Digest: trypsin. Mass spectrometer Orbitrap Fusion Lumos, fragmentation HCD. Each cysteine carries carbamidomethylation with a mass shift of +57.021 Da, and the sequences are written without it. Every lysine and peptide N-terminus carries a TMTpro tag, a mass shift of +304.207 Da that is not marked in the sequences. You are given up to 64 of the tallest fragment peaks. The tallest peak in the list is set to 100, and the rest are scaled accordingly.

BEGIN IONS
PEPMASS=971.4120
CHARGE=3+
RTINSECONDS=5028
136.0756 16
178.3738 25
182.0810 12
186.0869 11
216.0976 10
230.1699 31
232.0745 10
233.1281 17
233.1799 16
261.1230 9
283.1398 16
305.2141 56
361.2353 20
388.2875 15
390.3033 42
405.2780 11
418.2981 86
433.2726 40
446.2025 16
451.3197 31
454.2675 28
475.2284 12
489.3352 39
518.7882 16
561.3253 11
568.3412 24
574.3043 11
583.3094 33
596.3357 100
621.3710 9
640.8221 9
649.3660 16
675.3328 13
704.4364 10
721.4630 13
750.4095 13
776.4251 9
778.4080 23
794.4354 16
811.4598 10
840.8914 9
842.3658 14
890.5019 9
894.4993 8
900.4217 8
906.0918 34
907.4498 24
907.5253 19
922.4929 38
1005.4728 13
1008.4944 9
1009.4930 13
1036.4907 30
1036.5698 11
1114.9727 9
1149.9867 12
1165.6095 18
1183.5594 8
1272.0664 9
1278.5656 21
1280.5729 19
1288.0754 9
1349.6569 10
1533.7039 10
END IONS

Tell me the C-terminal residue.
K (lysine).

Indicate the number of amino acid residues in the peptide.
Number of residues: 19.

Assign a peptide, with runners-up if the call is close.
  IACEEEFS[Phospho]DS[Phospho]DEEGEGGRK: almost certain, 99%

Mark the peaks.
232.07 → int(AC)
305.21 → tag ion
361.24 → y4(2+)
390.30 → a1
418.30 → b1
451.32 → y1
454.27 → y6(2+)
489.34 → b2
518.79 → y7(2+)
574.30 → y8-18(2+)
583.31 → y8(2+)
621.37 → a3
640.82 → y9(2+)
649.37 → b3
675.33 → y10-98(2+)
704.44 → y4-17
721.46 → y4
750.41 → a4
778.41 → b4
890.50 → y6-17
907.45 → b5
907.53 → y6
1008.49 → a6
1036.49 → b6
1036.57 → y7
1165.61 → y8
1183.56 → b7
1349.66 → y10-98

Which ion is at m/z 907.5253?
The identity of the m/z 907.5253 peak is y6: the last 6 residues (GEGGRK), charge 1+.

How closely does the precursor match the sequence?
Taking 971.4112 as the calculated m/z, the error equals +0.8 ppm.

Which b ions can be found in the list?
b1, b2, b3, b4, b5, b6 and b7.